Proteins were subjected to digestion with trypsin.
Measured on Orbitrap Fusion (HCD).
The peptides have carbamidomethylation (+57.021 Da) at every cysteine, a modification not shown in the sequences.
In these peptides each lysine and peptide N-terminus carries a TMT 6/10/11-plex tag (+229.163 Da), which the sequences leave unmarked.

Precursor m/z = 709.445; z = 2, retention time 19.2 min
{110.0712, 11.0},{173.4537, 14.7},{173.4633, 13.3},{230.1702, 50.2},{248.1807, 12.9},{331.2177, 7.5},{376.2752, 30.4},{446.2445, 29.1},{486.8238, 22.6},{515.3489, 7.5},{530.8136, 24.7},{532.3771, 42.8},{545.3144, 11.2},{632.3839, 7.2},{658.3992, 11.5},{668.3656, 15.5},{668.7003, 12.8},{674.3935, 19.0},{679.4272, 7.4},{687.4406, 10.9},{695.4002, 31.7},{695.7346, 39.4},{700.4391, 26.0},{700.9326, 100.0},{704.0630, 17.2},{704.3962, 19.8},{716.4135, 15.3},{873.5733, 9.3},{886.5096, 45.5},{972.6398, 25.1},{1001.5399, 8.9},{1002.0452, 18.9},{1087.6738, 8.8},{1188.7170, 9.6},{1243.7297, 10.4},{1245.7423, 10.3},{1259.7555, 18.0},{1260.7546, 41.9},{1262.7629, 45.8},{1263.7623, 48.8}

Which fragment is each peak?
| m/z | ion |
|---|---|
| 230.1702 | cleaved tag |
| 331.2177 | b1 |
| 376.2752 | y1 |
| 446.2445 | b2 |
| 486.8238 | y6(2+) |
| 515.3489 | y2-17 |
| 532.3771 | y2 |
| 545.3144 | b3 |
| 658.3992 | b4 |
| 700.4391 | precursor-18(2+) |
| 700.9326 | precursor-17(2+) |
| 873.5733 | y5 |
| 886.5096 | b6 |
| 972.6398 | y6 |
| 1087.6738 | y7 |

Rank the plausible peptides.
TDVILDRK, confident, 99%

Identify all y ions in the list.
y1, y2, y5, y6 and y7.

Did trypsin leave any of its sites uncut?
1, namely after R7.

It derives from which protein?
Normal mucosa of esophagus-specific gene 1 protein (NMES1, Q9C002), residues 38 to 45.